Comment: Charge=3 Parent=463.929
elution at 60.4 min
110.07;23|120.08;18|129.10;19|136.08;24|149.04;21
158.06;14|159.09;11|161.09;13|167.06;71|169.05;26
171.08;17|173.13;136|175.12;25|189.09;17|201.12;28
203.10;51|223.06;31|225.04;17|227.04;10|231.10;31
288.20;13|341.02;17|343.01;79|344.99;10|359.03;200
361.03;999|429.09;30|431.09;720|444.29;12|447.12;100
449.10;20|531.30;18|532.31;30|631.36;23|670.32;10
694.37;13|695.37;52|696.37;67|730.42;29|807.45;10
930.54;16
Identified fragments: y5 at 631.36, y6 +V at 730.42, y8 +SI at 930.54, b2 +TV at 201.12, y1-H2O at 129.10, a2 at 173.13, imm. H at 110.07, imm. Y at 136.08
Hits:
1. TVTSASIVYHLAK, 0.90
Modified residues: none | Calculated monoisotopic mass: 1388.7664 Da | Intensity explained: 10% | Bond coverage: 4 of 12 | Species: Phaffia rhodozyma | Residues the ladder does not order: T1-V2, T3-A5, S6-I7, Y9-K13

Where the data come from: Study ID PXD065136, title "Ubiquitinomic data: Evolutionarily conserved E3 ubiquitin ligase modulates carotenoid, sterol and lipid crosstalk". Species: Phaffia rhodozyma. Sample conditions: strain: CBS 6938; material: cells; time: 12 h culture; extract: K-ε-GG ubiquitin remnant peptide enrichment. Proteins were subjected to digestion with trypsin. Spectra were recorded on Q Exactive HF-X using HCD fragmentation.